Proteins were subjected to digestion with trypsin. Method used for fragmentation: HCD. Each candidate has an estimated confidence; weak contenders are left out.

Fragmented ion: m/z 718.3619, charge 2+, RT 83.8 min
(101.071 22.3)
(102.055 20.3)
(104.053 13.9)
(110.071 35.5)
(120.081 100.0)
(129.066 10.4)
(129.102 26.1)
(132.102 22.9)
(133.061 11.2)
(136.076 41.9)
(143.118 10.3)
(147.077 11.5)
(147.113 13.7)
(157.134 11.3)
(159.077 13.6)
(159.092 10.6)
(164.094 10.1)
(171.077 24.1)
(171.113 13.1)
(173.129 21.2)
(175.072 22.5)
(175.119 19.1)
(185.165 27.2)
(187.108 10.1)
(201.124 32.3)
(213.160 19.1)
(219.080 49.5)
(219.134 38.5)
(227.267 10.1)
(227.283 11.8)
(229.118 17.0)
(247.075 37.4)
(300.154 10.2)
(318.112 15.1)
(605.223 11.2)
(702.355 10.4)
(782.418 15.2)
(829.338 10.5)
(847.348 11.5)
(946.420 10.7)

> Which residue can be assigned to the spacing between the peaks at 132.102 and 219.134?
For a gap of 87.032, the match is serine (S), with residue mass 87.032.

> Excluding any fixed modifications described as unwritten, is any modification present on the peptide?
Negative.

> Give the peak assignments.
- 132.102: y1+ +L
- 219.134: y2+ +S
- 247.075: b2+ +DM
- 318.112: b3+ +A
- 605.223: b6+ +TGE
- 847.348: b8+ +IE
- 946.420: b9+ +V
- 201.124: y2-H2O+
- 829.338: b8-H2O+
- 219.080: a2+
- 300.154: internal-GEI
- 102.055: Imm-E
- 104.053: Imm-M

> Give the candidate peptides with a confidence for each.
1. DMATGEIEVLASSL (0.90)

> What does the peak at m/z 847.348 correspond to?
The m/z 847.348 peak is b8+, meaning the first 8 residues (DMATGEIE), charge 1+.

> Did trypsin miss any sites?
No missed sites.

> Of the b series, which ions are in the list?
b2, b3, b6, b8 and b9.